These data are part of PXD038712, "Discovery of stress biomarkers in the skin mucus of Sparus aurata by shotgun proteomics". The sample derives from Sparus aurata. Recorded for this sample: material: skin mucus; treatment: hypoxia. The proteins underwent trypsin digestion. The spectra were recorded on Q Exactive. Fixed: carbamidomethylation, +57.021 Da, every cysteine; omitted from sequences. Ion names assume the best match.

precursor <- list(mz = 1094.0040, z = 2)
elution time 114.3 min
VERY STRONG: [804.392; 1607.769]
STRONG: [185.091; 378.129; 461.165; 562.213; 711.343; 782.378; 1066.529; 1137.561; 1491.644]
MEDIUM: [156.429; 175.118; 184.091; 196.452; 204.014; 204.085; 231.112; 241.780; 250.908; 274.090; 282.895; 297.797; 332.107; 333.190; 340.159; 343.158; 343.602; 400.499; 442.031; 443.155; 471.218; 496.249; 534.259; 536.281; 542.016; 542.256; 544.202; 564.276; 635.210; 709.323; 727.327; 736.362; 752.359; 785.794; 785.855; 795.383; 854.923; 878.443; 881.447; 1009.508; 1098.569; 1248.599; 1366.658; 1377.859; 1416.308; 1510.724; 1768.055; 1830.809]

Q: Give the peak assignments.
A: 333.190 -> y2, 564.276 -> y5, 711.343 -> y6, 782.378 -> y7, 881.447 -> y8, 1009.508 -> y10, 1066.529 -> y11, 1137.561 -> y12, 1366.658 -> y14, 1510.724 -> y16, 1607.769 -> y17, 804.392 -> y17^2, 854.923 -> y18^2, 378.129 -> b3, 1248.599 -> y13-17, 795.383 -> y17-18^2, 461.165 -> b4-18, 562.213 -> b5-18, 185.091 -> internal PS, 343.158 -> internal TPSG, 471.218 -> internal PSGTQ, 542.256 -> internal PSGTQA

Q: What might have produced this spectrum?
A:
- DDFTTPSGTQAGGAVAFGSSWK: 0.99

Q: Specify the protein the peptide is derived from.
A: Fc gamma binding protein (FCGBP, A0A671TVG4), residues 575 to 596.

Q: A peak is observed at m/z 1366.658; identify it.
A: The annotation at m/z 1366.658 is y14, which stands for the last 14 residues (TQAGGAVAFGSSWK), charge 1+.

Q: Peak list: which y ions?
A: y2, y5, y6, y7, y8, y10, y11, y12, y14, y16, y17 and y18.

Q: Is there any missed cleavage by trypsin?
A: There are none.